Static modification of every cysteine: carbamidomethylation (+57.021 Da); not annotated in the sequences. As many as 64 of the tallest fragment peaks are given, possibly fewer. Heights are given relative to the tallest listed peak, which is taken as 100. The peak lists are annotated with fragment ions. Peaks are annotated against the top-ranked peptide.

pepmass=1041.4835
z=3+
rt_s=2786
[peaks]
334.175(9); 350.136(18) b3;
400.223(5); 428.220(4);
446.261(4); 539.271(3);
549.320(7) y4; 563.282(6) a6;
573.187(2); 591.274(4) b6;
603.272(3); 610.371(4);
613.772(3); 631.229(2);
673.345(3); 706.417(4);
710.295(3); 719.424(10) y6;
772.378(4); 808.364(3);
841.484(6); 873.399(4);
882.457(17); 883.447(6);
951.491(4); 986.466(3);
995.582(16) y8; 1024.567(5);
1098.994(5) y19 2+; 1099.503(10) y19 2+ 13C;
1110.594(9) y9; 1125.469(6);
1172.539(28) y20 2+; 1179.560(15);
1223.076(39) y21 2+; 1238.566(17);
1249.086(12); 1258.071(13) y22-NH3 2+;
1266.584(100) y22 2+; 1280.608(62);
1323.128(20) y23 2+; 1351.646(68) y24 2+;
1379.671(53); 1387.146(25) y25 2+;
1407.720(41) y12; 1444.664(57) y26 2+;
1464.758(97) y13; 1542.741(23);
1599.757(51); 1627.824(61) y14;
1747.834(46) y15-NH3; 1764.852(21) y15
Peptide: YADAGLSTFDMADHYGPAEDLYGIFINR (99%)
Calculated monoisotopic mass: 3121.4128 Da
Matched intensity: 67%
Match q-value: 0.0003
Looks chimeric with: YAVFGYVTDNEDFLADLK, 2+, precursor 1040.50. Ions: b3 = 334.175; y4 = 446.261; y6 = 706.417; y10 = 1179.560; y11 = 1280.608; y12 = 1379.671; y13 = 1542.741; y14 = 1599.757

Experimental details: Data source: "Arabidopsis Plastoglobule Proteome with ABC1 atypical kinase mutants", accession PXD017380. The sample was obtained from Arabidopsis thaliana. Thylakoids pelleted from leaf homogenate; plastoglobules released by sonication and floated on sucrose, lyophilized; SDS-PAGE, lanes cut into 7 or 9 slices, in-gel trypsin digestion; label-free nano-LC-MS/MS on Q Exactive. Proteins were cut into peptides with trypsin. What were the spectra measured on? Q Exactive.